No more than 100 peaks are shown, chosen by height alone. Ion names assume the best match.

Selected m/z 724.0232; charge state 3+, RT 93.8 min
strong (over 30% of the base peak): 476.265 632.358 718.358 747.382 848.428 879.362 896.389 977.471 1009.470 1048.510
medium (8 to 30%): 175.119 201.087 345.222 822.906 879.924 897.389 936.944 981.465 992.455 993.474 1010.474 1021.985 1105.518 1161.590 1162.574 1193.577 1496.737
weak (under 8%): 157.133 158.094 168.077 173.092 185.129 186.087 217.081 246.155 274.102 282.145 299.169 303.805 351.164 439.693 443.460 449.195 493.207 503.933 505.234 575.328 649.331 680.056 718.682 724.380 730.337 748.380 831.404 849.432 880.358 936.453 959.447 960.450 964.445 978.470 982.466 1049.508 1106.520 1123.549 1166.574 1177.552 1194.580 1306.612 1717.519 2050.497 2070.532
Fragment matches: 175.119 is y1 | 246.155 is y2 | 345.222 is y3 | 476.265 is y4 | 575.328 is y5 | 632.358 is y6 | 747.382 is y7 | 848.428 is y8 | 977.471 is y9 | 1048.510 is y10 | 1161.590 is y11 | 1496.737 is y14 | 936.453 is y17++ | 186.087 is b2 | 299.169 is b3 | 896.389 is b8 | 1009.470 is b9 | 831.404 is y8-NH3 | 168.077 is b2-H2O | 282.145 is b3-NH3 | 879.362 is b8-NH3 | 1105.518 is b10-NH3 | 158.094 is a2 | 157.133 is int. LA-CO | 173.092 is int. AE-CO | 185.129 is int. LA | 201.087 is int. AE | 217.081 is int. TD | 274.102 is int. TDG | 748.380 is y7 M+1 | 849.432 is y8 M+1 | 880.358 is b8-NH3 M+1 | 897.389 is b8 M+1 | 978.470 is y9 M+1 | 1010.474 is b9 M+1 | 1049.508 is y10 M+1 | 1106.520 is b10-NH3 M+1
Candidates, best first:
  QGLNNFAEILAETDGVMVAR with a sodium ion in place of a proton (+21.982 Da) (unlocalised) 90%
Protein match: Pyruvate kinase (SMACR_04927, A0A8S8ZME6)
Location: 258-277
Taxon: Sordaria macrospora
Measured neutral mass: 2169.048 Da

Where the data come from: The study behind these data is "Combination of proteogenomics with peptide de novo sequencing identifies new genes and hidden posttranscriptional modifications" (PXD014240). The sample analysed here came from Sordaria macrospora. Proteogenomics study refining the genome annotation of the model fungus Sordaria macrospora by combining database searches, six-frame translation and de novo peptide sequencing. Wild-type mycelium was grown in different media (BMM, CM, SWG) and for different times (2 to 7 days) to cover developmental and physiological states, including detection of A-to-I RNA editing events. Sample conditions: strain: R19027 (wild type); genotype: wild type; genome: PRJNA391581; material: mycelium; time: 7 days; medium: BMM liquid medium; method: trypsin digestion, pH 8. Cleavage enzyme: trypsin.